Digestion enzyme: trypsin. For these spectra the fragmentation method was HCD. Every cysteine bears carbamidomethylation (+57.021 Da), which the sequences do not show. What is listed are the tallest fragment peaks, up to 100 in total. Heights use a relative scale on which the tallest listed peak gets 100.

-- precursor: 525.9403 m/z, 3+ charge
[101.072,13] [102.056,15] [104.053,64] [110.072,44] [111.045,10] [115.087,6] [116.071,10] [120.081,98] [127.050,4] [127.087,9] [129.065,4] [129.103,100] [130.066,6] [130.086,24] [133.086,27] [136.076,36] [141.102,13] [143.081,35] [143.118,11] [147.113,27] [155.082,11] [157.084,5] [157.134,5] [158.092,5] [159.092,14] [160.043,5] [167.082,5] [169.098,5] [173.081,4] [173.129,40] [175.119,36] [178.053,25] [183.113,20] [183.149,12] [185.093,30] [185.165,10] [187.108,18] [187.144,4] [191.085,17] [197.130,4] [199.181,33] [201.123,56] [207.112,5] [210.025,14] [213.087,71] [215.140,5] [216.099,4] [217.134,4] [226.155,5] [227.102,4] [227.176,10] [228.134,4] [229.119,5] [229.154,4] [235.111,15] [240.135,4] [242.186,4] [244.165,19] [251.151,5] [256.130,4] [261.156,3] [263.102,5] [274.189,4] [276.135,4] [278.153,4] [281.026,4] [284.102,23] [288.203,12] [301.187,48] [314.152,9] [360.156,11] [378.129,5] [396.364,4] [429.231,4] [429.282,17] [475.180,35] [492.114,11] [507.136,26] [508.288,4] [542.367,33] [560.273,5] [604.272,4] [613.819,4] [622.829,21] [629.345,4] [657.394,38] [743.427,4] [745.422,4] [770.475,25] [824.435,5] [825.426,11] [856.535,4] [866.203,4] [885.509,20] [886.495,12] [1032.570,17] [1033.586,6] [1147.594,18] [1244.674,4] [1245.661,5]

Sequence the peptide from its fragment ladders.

A precursor at m/z 525.9403 with charge 3+ means a neutral mass of 1574.799 Da.

Stepping through the y ions from the C-terminus, beginning from water plus a proton (19.018):
y1 147.113: +128.095 = K
y2 244.165: +97.052 = P
y3 301.187: +57.022 = G
y4 429.282: +128.095 = K
y5 542.367: +113.085 = L/I
y6 657.394: +115.027 = possibly D
y7 770.475: +113.081 = L/I
y8 885.509: +115.034 = D
y9 1032.570: +147.061 = F
y10 1147.594: +115.024 = D
Step from the last y ion to MH+: 428.21 = a gap, not read here

So far the sequence reads [428.21]DFDL[115.027]LKGPK, with masses in place of the unread parts. Read L as L or I.

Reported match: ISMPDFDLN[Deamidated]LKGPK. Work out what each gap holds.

- ISMP: calculated 428.209, observed 428.21
- N[Deamidated]: calculated 115.027, observed 115.027
Whole peptide: calculated 1574.801 Da, measured 1574.799.

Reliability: very high, 99%
Labelled peaks: 104.05 (immonium M) | 120.08 (immonium F) | 129.10 (y1-18) | 130.09 (y1-17) | 147.11 (y1) | 173.13 (a2) | 183.11 (b2-18) | 201.12 (b2) | 215.14 (y4^2) | 226.16 (y2-18) | 244.17 (y2) | 301.19 (y3) | 314.15 (b3-18) | 360.16 (PDF internal) | 378.13 (DFD internal) | 429.28 (y4) | 475.18 (PDFD internal) | 542.37 (y5) | 613.82 (y11-18^2) | 622.83 (y11^2) | 657.39 (y6) | 770.48 (y7) | 885.51 (y8) | 1032.57 (y9) | 1147.59 (y10)